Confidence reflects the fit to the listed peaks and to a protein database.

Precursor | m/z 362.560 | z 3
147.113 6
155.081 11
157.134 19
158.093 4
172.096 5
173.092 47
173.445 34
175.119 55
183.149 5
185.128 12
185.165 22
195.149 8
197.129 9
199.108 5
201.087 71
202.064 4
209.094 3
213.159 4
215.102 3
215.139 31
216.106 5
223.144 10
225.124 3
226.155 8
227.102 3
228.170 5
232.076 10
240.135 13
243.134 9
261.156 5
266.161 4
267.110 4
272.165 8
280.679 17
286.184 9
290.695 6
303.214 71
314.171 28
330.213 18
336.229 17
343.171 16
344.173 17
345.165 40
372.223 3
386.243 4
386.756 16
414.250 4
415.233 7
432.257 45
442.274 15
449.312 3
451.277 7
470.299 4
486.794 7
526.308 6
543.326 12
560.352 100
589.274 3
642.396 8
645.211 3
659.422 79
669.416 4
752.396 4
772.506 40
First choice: IAELVKEKR
Estimated confidence: 0.99
Modified residues: none | Chemical formula: C48H88N14O14 | Explained intensity: 74% | Protein match: DNA gyrase subunit A (gyrA, Q18C90) | Species: Clostridioides difficile | Residues the ladder does not order: none
Annotation:
157.13	a(2)
158.09	y(1)-NH3
173.09	int(AE-CO)
175.12	y(1)
185.13	b(2)
185.17	int(LV-CO)
201.09	int(AE)
213.16	int(LV)
215.14	int(EL-CO)
225.12	int(EL-H2O)
228.17	int(VK)
243.13	int(EL)
272.17	y(4)-NH3^2+
280.68	y(4)^2+
286.18	y(2)-NH3
303.21	y(2)
314.17	b(3)
330.21	y(5)^2+
386.24	int(KEK)
386.76	y(6)^2+
414.25	y(3)-H2O
415.23	y(3)-NH3
432.26	y(3)
442.27	y(7)-H2O^2+
451.28	y(7)^2+
470.30	int(ELVK)
486.79	y(8)^2+
543.33	y(4)-NH3
560.35	y(4)
642.40	y(5)-NH3
659.42	y(5)
772.51	y(6)

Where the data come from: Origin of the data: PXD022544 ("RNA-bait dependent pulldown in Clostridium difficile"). The sample was prepared from Clostridioides difficile 630. The sample: strain: 630; material: cell lysate; extract: RNA-bait pull-down eluate (streptavidin beads). For digestion, trypsin was used. Recorded with HCD fragmentation (instrument: Orbitrap Fusion).